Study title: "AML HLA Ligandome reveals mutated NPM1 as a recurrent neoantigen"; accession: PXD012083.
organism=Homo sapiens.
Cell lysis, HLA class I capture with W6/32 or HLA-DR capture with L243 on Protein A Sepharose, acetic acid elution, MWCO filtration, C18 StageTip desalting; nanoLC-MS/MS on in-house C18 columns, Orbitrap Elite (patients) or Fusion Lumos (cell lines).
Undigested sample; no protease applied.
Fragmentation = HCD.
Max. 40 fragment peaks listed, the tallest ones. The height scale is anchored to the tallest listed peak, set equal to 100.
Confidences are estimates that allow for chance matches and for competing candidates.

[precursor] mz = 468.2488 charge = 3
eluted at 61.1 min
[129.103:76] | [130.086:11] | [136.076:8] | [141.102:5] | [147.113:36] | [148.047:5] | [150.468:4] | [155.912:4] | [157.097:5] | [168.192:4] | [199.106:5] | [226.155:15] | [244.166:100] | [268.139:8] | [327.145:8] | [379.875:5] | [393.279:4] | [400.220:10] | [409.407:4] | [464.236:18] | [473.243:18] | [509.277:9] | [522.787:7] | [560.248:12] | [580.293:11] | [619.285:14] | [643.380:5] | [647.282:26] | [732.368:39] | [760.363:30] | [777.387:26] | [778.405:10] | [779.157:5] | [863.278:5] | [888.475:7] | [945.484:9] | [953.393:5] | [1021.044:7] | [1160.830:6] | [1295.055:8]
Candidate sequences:
1) (-17.03)-QRYESLKGVDPK (confidence 0.99)
PTMs: cyclisation to pyroglutamate on the N-terminus | Monoisotopic mass: 1401.7252 Da | Explained intensity: 79% | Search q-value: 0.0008 | Source protein: Large ribosomal subunit protein eL29 (RPL29, P47914) | Protein positions: 27-38 | Protein's organism: Homo sapiens
Peak assignments: 147.113: y1 | 244.166: y2 | 643.380: y6 | 268.139: b2 | 560.248: b4 | 647.282: b5 | 760.363: b6 | 888.475: b7 | 945.484: b8 | 473.243: b8^2 | 522.787: b9^2 | 580.293: b10^2 | 129.103: y1-18 | 130.086: y1-17 | 226.155: y2-18 | 464.236: b8-18^2 | 619.285: a5 | 732.368: a6 | 157.097: int GV | 400.220: int KGVD | 136.076: imm. Y